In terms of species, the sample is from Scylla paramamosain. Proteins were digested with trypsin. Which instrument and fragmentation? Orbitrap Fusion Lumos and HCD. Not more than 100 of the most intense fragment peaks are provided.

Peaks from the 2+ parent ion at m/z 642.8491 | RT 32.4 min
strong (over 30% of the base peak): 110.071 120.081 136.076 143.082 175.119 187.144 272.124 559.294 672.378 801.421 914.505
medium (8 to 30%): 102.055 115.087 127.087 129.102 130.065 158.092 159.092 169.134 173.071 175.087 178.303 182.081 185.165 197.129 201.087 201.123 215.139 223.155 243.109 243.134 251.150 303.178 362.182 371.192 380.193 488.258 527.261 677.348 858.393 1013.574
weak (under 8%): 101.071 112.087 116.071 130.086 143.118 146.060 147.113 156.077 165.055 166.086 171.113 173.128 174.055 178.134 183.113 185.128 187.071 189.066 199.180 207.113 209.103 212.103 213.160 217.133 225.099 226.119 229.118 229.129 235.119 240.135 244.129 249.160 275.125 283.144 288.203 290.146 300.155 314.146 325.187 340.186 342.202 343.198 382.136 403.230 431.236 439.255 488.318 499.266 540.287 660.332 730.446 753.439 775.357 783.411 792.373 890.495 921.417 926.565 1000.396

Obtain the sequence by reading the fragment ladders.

Precursor at m/z 642.8491 and 2+, hence neutral mass 1283.684 Da.

y series read C-terminus first; origin at water plus a proton (19.018):
y1 175.119: +156.101 = R
y? 431.236: +256.117 = a mass that would fit Q + Q
y? 488.258: +57.022 = G
y? 559.294: +71.036 = A
y? 672.378: +113.084 = L/I
y? 801.421: +129.043 = E
y? 914.505: +113.084 = L/I
y? 1013.574: +99.069 = V
Intact peptide (MH+) less the final y ion: 271.12 = a gap that fits D + R (order open)

Beginning at a proton (1.007), read the b ions from the N-terminus:
b2 143.082: +142.075 = a mass that would fit A + A
b3 272.124: +129.042 = E
b4 371.192: +99.068 = V

Reading, N- to C-terminus: <gap 142.075>EVLELAG<gap 256.117>R (unresolved stretches are given as masses). Any L could be I.

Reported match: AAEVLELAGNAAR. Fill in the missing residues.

The gap of 142.075 is AA, calculated 142.074.
The gap of 256.117 is NAA, calculated 256.117.
Peptide mass: 1283.683 Da (calculated).

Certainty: 99%
Annotation: 102.055 is E immonium, 112.087 is R-NH3 immonium, 115.087 is a2, 143.082 is b2, 158.092 is y1-NH3, 175.119 is y1, 229.129 is y2-NH3, 243.109 is internal AGN, 244.129 is a3, 272.124 is b3, 300.155 is internal AEV, 314.146 is internal AGNA, 342.202 is internal EVL, 343.198 is a4, 371.192 is b4, 431.236 is y4, 488.258 is y5, 559.294 is y6, 672.378 is y7, 783.411 is y8-H2O, 801.421 is y8, 914.505 is y9, 1013.574 is y10